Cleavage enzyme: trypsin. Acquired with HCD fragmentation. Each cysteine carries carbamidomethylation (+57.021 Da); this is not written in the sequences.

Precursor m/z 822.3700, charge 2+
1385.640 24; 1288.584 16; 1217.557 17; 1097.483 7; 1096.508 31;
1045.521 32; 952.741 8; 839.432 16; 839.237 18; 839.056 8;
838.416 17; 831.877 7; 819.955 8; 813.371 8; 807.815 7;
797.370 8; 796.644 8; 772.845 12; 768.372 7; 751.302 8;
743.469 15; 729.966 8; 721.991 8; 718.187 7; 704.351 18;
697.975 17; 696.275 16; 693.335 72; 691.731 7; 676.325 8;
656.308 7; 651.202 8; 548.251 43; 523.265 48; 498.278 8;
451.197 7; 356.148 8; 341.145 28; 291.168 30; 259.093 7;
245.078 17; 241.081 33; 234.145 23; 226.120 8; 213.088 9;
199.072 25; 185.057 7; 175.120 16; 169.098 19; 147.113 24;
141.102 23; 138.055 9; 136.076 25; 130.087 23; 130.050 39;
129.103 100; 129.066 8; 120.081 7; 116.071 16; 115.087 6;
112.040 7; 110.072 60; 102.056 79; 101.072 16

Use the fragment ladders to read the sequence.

The precursor has m/z 822.3700 and charge 2+, which gives a neutral mass of 1642.725 Da.

y series from the C-terminal end, starting value H2O + H+ (19.018):
y1 147.113: +128.095 = K
y2 234.145: +87.032 = S
y3 291.168: +57.023 = G
y4 451.197: +160.029 = C(+57.02)
y5 548.251: +97.054 = P
y? 1045.521: +497.270 = an unresolved gap
y? 1217.557: +172.036 = a gap consistent with D + G
The last y ion falls 426.18 short of MH+, which corresponds to an unresolved gap

We read the b series from the N-terminus, starting from a proton (1.007):
b1 130.050: +129.043 = possibly E
b2 259.093: +129.043 = E
b3 356.148: +97.055 = P
b? 1096.508: +740.360 = an unresolved gap

Between the cleavages of b 356.148 and y 1217.557, by the precursor mass: 71.04 = A

That gives <129.043>EPA<172.036><497.270>PCGSK; these steps do not settle the rest.

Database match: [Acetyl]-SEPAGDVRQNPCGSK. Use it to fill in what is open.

129.043 Da is [Acetyl]-S, whose residues add up to 129.043.
172.036 Da is GD, whose residues add up to 172.048.
497.270 Da is VRQN, whose residues add up to 497.271.
Calculated mass 1642.737 Da; observed 1642.725 Da.

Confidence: 90%
Ions assigned: y1-H2O = 129.103; a1 = 102.056; y13++ = 693.335; y9++ = 523.265; y5 = 548.251; b1 = 130.050; b2-H2O = 241.081; y9 = 1045.521; b10 = 1096.508; y3 = 291.168; internal PAGD = 341.145; y1 = 147.113; internal PA-CO = 141.102; y2 = 234.145; y1-NH3 = 130.087; internal PA = 169.098; y11 = 1217.557; imm Q = 101.072; internal PAG = 226.120; internal VRQN = 498.278; internal AG = 129.066; prec-H2O++ = 813.371; b3 = 356.148; b2 = 259.093; y4 = 451.197